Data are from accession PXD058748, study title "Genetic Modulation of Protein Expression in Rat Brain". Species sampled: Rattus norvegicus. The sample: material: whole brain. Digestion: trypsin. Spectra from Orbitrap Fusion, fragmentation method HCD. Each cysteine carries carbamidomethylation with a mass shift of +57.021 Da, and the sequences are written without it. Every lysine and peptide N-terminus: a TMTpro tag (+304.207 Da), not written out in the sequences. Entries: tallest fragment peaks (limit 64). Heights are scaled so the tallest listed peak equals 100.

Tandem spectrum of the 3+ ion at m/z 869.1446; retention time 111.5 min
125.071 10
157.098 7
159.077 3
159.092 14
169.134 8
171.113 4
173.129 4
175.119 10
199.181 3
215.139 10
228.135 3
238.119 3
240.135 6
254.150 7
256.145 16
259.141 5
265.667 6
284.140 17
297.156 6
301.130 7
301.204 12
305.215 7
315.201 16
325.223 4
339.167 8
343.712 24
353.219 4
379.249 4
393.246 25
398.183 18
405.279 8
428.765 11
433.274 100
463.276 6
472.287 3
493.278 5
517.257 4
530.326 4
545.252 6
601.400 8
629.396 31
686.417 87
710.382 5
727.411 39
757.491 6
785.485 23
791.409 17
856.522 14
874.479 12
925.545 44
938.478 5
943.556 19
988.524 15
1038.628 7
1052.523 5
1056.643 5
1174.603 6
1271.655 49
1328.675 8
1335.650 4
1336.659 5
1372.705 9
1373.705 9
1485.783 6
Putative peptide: QPVGVASIITPWNFPSAM[Oxidation]ITR
Confidence: 99%
Formula: C113[13C]7H190N28[15N]2O32S; Theoretical neutral mass: 2604.4059 Da; Error: +2.3 ppm; Intensity explained: 80%; Backbone bonds with an ion: 13 of 20; From protein: Succinate-semialdehyde dehydrogenase, mitochondrial (Aldh5a1, P51650); Location: 181-201; Protein's organism: Rattus norvegicus; Order not shown by the fragments: I9-T10, P11-W12, P15-T20
Fragment ions: 175.12 (y1), 791.41 (y7), 938.48 (y8), 1052.52 (y9), 1335.65 (y11), 433.27 (b1), 530.33 (b2), 629.40 (b3), 686.42 (b4), 785.49 (b5), 856.52 (b6), 943.56 (b7), 1056.64 (b8), 259.14 (y2-NH3), 472.29 (y4-CH4SO), 339.17 (y6-NH3^2), 727.41 (y7-CH4SO), 874.48 (y8-CH4SO), 988.52 (y9-CH4SO), 1174.60 (y10-CH4SO), 1271.66 (y11-CH4SO), 1372.71 (y12-CH4SO), 1485.78 (y13-CH4SO), 925.55 (b7-H2O), 1038.63 (b8-H2O), 405.28 (a1), 601.40 (a3), 757.49 (a5), 157.10 (internal VG), 159.08 (internal AS), 171.11 (internal VA), 215.14 (internal IT), 228.14 (internal GVA), 254.15 (internal PVG), 256.15 (internal PW-CO), 284.14 (internal PW), 301.13 (internal WN), 353.22 (internal PVGV), 398.18 (internal PWN), 545.25 (internal PWNF), 159.09 (imm(W)), 305.22 (cleaved tag), 1336.66 (y11 iso1), 1373.71 (y12-CH4SO iso1)